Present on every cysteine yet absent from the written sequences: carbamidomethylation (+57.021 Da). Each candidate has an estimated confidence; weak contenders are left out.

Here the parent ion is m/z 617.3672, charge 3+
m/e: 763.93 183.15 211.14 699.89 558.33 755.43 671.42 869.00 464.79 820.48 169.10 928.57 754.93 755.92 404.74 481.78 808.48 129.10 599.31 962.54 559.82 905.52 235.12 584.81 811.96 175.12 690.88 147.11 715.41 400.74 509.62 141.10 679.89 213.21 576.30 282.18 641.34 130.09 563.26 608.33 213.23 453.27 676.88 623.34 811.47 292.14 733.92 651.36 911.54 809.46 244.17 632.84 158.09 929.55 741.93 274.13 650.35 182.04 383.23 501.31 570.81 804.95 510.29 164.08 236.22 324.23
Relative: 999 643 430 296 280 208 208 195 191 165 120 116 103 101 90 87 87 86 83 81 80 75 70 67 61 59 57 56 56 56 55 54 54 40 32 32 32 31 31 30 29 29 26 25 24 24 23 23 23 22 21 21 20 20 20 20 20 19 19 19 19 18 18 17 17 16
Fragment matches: y1 +K 147.11; y7 928.57; y7++ 464.79; y12++ 715.41; y13++ +P 763.93; y13+++ 509.62; y14++ +I 820.48; y15++ +P 869.00; b2 +LP 211.14; b3 +I 324.23; y1-H2O 129.10; y1-NH3 130.09; y7-NH3 911.54; y13-H2O++ 754.93; y14-H2O++ 811.47; y14-NH3++ 811.96; a2 183.15; internal PTLTAD 599.31
Suggested sequence: LPIPTLTADRRQELVK, very likely, 90%
Mods: none | Calculated monoisotopic mass: 1849.0785 Da | Mass error: +0.7 ppm | Protein: Ribosome-recycling factor (frr, N0BAC3) | Position in protein: 100-115 | Observed mass: 1849.080 Da | Stretches of unproven order: T5-D9, R10-V15

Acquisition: The material is from Hyphomicrobium sp. MC8b. Sample details: strain: MC8b; material: cells; medium: mineral minimal medium; time: exponential phase; genome: PRJEB40967. Proteins were subjected to digestion with trypsin. Instrument of acquisition: Q Exactive HF.